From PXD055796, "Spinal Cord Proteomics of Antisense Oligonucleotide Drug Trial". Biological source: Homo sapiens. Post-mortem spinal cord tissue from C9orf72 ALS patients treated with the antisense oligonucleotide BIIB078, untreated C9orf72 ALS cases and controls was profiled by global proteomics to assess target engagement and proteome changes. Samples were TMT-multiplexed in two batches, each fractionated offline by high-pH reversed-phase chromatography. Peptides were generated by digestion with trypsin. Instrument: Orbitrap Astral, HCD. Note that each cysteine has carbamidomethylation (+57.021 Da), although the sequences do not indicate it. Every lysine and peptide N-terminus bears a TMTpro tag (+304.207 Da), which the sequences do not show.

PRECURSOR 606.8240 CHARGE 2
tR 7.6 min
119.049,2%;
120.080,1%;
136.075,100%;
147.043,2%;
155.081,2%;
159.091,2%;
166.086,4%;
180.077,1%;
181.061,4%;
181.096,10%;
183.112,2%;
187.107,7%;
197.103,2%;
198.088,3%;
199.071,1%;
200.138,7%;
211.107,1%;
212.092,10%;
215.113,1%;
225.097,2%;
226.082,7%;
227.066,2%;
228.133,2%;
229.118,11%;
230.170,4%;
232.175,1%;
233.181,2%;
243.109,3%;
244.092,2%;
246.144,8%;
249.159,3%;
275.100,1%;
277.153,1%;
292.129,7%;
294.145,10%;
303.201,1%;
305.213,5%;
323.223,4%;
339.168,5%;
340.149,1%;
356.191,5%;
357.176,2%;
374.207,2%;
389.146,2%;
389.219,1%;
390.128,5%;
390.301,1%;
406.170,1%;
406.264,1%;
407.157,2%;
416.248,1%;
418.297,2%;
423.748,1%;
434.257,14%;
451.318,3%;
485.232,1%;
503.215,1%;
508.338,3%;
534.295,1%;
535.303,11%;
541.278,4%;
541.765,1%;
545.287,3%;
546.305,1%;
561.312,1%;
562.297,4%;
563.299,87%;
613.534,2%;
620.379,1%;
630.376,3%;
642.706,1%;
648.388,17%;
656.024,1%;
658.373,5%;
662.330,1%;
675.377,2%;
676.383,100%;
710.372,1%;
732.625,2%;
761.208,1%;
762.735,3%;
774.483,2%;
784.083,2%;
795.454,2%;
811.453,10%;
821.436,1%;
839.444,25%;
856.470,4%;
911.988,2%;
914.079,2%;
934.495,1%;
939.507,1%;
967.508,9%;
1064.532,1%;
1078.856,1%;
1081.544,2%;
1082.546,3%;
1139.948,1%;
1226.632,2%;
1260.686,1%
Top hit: EELYQNL
Est. probability: 0.99
Modified residues: only the fixed ones
Elemental formula: C48[13C]7H86N10[15N]2O18
Precursor mass error: -2.0 ppm
Explained intensity: 71%
Bonds covered: 6 of 6
From protein: Spectrin alpha chain, non-erythrocytic 1 (SPTAN1, Q13813)
Location: 2427-2433
Organism: Homo sapiens
Observed mass: 1211.633 Da
Fragment matches: y2 246.144; y3 374.207; b1 434.257; b2 563.299; b3 676.383; b4 839.444; b5 967.508; b6 1081.544; y2-H2O 228.133; y2-NH3 229.118; y3-H2O 356.191; y3-NH3 357.176; b2-H2O 545.287; b3-H2O 658.373; b4-H2O 821.436; b6-NH3 1064.532; a1 406.264; a2 535.303; a3 648.388; a4 811.453; a5 939.507; internal QN-CO 215.113; internal QN 243.109; internal LY-CO 249.159; internal LY 277.153; internal YQ 292.129; internal YQN 406.170; immonium Y 136.075; cleaved tag 305.213